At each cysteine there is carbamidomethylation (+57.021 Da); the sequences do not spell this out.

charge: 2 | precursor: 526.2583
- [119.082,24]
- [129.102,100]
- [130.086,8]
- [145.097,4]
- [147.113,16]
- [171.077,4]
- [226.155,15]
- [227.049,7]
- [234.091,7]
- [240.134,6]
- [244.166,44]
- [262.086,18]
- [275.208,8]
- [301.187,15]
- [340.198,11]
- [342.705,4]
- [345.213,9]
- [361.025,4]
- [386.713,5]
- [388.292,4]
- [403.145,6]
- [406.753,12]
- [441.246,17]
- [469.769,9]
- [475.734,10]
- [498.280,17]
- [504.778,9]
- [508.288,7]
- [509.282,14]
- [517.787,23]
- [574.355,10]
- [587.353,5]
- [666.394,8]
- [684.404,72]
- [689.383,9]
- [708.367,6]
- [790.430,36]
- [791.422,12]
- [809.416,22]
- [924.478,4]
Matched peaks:
| m/z | ion |
|---|---|
| 129.102 | y1-H2O |
| 130.086 | y1-NH3 |
| 147.113 | y1 |
| 234.091 | a2 |
| 262.086 | b2 |
| 275.208 | y2 |
| 386.713 | y7-H2O²⁺ |
| 388.292 | y3 |
| 403.145 | internal TDGE |
| 475.734 | y8²⁺ |
| 574.355 | y5 |
| 689.383 | y6 |
| 790.430 | y7 |
Putative peptide: TCTDGEIKK, almost certain
Molecular formula: C42H74N12O17S; Calculated mass: 1050.5016 Da; Share of listed intensity explained: 38%; Cleavages seen: 7 of 8; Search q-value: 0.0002; From protein: Molecular chaperone (DnaJ superfamily) (A0A0F7SJW8); Measured neutral mass: 1050.502 Da; Stretches of unproven order: G5-E6

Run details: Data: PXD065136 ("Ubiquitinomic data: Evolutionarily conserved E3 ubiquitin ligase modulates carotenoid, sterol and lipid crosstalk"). The sample comes from Phaffia rhodozyma. Experimental condition: strain: CBS 6938; genotype: wild type; material: cells; time: 12 h culture; extract: K-ε-GG ubiquitin remnant peptide enrichment. The protease here was trypsin. The peptide ions were fragmented by HCD; the mass spectrometer was Q Exactive HF-X.